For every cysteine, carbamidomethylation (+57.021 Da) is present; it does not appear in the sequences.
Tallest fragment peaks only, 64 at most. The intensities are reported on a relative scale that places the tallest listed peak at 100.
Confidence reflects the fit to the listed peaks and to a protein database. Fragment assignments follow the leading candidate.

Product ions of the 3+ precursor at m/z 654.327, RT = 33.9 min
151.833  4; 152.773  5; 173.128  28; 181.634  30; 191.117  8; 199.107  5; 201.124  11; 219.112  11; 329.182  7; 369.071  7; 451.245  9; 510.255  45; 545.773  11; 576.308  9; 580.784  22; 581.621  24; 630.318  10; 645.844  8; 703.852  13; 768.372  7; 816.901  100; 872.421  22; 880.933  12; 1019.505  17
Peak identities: 816.901: y14²⁺; 173.128: a2; 580.784: y10²⁺; 872.421: y15-NH3²⁺; 703.852: y12²⁺; 880.933: y15²⁺; 201.124: b2; 630.318: y11²⁺; 451.245: y7²⁺; 768.372: y13²⁺; 329.182: b3
ID: TVQPEFVSGDVNEDIRR (0.90)
Formula: C83H133N25O30
Intensity explained: 57%
Backbone bonds with an ion: 7 of 16
Stretches of unproven order: T1-V2, S8-D10, V11-R17

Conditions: The biological source of the sample is Saccharomyces cerevisiae. The proteins were cleaved with trypsin. Instrument: Orbitrap Eclipse (fragmentation by HCD).